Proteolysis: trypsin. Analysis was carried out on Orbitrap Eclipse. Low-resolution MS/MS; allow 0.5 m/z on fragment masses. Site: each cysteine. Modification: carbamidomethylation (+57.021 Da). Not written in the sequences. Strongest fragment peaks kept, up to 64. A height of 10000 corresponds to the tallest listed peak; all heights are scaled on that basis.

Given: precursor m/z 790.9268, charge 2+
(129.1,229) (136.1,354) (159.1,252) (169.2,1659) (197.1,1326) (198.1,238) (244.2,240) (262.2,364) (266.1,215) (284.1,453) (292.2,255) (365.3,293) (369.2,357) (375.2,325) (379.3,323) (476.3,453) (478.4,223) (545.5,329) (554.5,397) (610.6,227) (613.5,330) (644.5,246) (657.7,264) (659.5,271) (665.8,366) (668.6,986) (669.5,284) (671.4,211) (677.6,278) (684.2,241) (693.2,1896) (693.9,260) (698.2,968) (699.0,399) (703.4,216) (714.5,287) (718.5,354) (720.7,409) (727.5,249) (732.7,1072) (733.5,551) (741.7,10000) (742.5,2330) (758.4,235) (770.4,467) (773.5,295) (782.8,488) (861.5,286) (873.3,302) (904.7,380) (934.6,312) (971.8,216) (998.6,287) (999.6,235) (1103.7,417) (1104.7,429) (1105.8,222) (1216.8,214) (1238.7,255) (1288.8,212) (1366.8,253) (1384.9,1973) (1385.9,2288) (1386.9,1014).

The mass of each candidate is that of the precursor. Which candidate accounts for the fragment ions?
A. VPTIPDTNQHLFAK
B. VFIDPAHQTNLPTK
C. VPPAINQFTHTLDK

Answer: C, VPPAINQFTHTLDK.

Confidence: 0.99
Peak identities:
m/z 262.2: y2
m/z 375.2: y3
m/z 476.3: y4
m/z 613.5: y5
m/z 714.5: y6
m/z 861.5: y7
m/z 1103.7: y9
m/z 1216.8: y10
m/z 644.5: y11²⁺
m/z 1384.9: y12
m/z 693.2: y12²⁺
m/z 741.7: y13²⁺
m/z 197.1: b2
m/z 365.3: b4
m/z 478.4: b5
m/z 720.7: b7
m/z 244.2: y2-H2O
m/z 1366.8: y12-H2O
m/z 732.7: y13-H2O²⁺
m/z 703.4: b7-NH3
m/z 169.2: a2